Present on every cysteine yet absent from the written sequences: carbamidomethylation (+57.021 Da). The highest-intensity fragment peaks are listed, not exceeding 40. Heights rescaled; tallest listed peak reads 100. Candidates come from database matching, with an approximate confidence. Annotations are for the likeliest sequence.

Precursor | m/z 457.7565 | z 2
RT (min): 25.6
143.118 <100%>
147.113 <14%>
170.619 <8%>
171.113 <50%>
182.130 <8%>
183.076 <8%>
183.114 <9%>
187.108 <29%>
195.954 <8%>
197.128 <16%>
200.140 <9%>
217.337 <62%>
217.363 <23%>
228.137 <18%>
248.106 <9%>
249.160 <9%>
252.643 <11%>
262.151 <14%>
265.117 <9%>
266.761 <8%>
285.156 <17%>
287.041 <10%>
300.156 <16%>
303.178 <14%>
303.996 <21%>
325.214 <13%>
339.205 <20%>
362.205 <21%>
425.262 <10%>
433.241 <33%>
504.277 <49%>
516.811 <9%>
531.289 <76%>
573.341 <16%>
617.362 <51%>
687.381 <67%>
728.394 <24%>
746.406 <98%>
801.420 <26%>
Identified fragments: a2 at 200.140 | b2 at 228.137 | b3 at 285.156 | internal VEA at 300.156 | y3 at 303.178 | y5 at 531.289 | y7 at 687.381 | y8 at 801.420
Ranking:
1. INGVVEAGR 0.98
Modifications: none | Chemical formula: C38H67N13O13 | Calculated monoisotopic mass: 913.4981 Da | Error: +0.3 ppm | Matched intensity: 24% | Bonds covered: 5 of 8 | Protein match: Spectrin beta chain (sptbn1, A0AB13A3L2) | Species: Danio rerio

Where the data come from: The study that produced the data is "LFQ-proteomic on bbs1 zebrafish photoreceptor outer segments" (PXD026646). In terms of species, the sample is from Danio rerio. Sample conditions: material: photoreceptor outer segments (retina); genotype: wild type sibling; time: adult, 5 months; extract: sucrose gradient enriched outer segments. Proteins were cut into peptides with trypsin. MS instrument: Q Exactive HF | fragmentation: HCD.